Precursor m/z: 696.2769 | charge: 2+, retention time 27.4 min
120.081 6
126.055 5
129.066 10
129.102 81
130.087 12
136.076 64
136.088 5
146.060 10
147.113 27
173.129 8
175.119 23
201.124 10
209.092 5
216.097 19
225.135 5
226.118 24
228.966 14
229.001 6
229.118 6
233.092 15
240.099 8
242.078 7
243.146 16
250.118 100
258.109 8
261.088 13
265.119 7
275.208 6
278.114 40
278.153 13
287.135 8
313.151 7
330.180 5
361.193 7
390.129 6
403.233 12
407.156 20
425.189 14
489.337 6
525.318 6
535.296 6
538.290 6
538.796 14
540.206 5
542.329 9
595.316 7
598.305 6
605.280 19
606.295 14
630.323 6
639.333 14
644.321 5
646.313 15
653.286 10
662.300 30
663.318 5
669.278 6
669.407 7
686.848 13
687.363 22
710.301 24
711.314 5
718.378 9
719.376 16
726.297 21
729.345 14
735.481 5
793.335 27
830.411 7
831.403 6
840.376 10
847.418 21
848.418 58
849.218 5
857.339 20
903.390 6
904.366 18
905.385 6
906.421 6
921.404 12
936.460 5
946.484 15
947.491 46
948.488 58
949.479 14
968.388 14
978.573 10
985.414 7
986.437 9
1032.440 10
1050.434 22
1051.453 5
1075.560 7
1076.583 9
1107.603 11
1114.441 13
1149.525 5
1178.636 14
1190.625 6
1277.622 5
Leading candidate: NYEQMGPM(+15.99)M(+15.99)MK [weak, 45%] / NYEQM(+15.99)GPMM(+15.99)MK [weak, 45%]
Neutral mass: 1390.539 Da
Assigned peaks under the best match: y1-H2O = 129.102, y1-NH3 = 130.087, immonium Y = 136.076, y1 = 147.113, a2 = 250.118, b2-NH3 = 261.088, b2 = 278.114, y2 = 278.153, y3-CH4SO = 361.193, b3-NH3 = 390.129, b3 = 407.156, y3 = 425.189, y5-CH4SO = 605.280, y6-CH4SO = 662.300, y5 = 669.278, y6 = 726.297, y7 = 857.339, y8-CH4SO = 921.404, y9 = 1114.441

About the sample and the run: Conditions of this sample: organism: Metallosphaera javensis and Candidatus Micrarchaeota ARM-1; material: whole cells; treatment: co-culture with symbiont ARM-1. Peptides were produced with trypsin as the protease. Instrument: Orbitrap Exploris 480, HCD.